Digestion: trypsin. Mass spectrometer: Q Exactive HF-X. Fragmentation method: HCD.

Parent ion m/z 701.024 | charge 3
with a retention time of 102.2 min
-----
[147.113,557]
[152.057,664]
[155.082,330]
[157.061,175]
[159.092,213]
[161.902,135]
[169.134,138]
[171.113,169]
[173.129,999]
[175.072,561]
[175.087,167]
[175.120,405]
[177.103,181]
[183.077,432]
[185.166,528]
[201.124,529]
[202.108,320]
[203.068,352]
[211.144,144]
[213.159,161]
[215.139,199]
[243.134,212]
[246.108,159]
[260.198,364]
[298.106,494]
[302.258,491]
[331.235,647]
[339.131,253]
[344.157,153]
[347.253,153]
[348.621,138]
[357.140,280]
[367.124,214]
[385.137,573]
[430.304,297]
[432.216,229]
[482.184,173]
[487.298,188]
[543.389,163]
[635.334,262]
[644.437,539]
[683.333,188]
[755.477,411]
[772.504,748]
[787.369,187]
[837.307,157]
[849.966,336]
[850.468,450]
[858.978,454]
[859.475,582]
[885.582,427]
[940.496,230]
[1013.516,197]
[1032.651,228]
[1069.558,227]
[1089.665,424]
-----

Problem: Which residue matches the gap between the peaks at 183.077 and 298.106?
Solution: A difference of 115.029 is observed; it matches aspartate (D), residue mass 115.027.

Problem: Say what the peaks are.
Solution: y1 +K (147.11); y2 +L (260.20); y3 +A (331.24); y4 +V (430.30); y5 +L (543.39); y6 +T (644.44); y8 +LQ (885.58); y9 +F (1032.65); y10 +G (1089.67); y17²⁺ (858.98); b2 +[Gln->pyro-Glu]-QA (183.08); b3 +D (298.11); b4 +S (385.14); y7-NH3 (755.48); y17-H2O²⁺ (849.97); b4-H2O (367.12); b9-NH3 (837.31); a2 (155.08); a4 (357.14); int. VA (171.11); int. DS-CO (175.07); int. LV-CO (185.17); int. DS (203.07); int. LV (213.16); int. TL (215.14); y17-H2O²⁺ M+1 (850.47); y17²⁺ M+1 (859.48)

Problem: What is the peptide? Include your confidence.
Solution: [Gln->pyro-Glu]-QADSPGSNNGTGFLQTLVALK [99%]

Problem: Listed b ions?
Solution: b2, b3 and b4.

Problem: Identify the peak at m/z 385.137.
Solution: Ion b4 is the peak at m/z 385.137: the first 4 residues (QADS), charge 1+.

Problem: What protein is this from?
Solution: Phosphoribulokinase (PRK, D8LBI0), residues 392 to 412.